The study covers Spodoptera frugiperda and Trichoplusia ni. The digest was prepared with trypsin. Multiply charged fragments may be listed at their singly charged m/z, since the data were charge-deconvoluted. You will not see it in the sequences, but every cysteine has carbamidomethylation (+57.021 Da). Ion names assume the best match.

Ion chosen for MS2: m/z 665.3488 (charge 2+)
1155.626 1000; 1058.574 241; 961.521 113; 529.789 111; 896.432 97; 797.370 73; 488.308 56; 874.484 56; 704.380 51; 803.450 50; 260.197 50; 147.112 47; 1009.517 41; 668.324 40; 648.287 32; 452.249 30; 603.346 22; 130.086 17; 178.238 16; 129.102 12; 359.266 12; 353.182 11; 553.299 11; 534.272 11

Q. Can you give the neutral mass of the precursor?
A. Multiplying (m/z − 1.00728) by 2 gives a neutral mass of 1328.683 Da.

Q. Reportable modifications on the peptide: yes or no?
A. Yes, the peptide has deamidation on N9.

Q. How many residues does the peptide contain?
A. It has 13 residues.

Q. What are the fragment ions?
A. 147.112 [y(1)]; 260.197 [y(2)]; 359.266 [y(3)]; 488.308 [y(4)]; 704.380 [y(6)]; 803.450 [y(7)]; 874.484 [y(8)]; 961.521 [y(9)]; 1058.574 [y(10)]; 529.789 [y(10)²⁺]; 1155.626 [y(11)]; 129.102 [y(1)-H2O]; 130.086 [y(1)-NH3]; 353.182 [internal PPSA]; 452.249 [internal PPSAV]; 553.299 [internal PPSAVT]

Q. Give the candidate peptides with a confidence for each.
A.
  SSPPSAVTN(deam)EVIK [secure, 99%]

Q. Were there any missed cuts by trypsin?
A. The peptide contains none.